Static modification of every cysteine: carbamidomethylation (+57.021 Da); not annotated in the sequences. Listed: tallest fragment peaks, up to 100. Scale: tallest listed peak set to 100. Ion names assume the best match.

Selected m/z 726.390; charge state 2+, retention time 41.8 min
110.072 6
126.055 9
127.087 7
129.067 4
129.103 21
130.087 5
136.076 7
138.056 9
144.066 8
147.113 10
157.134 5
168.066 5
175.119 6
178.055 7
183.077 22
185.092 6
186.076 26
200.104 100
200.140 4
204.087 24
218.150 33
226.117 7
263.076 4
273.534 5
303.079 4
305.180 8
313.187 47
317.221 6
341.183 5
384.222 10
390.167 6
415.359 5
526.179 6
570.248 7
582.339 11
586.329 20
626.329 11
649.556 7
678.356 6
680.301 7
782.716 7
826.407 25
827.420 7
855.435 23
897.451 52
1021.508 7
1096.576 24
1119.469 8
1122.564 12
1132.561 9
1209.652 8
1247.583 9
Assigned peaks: 110.072 imm(H) | 129.103 y1-H2O | 130.087 y1-NH3 | 147.113 y1 | 183.077 b2-NH3 | 200.104 b2 | 200.140 y2-H2O | 218.150 y2 | 313.187 b3 | 317.221 y3 | 384.222 b4 | 582.339 y6 | 826.407 y8 | 897.451 y9 | 1122.564 y11-NH3
Interpretation: AQLAK[+43.0058]AEDGHAVAK (0.60) or [+43.0058]-AQLAKAEDGHAVAK (0.25)
Too few site-determining ions to place the modification firmly.
Protein match: Lamin-B2 (LMNB2, Q03252) | Protein positions: 182-195 | Taxon: Homo sapiens | Precursor neutral mass: 1450.765 Da

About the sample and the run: Sample from Homo sapiens. Digested with trypsin. The spectra were recorded with HCD fragmentation.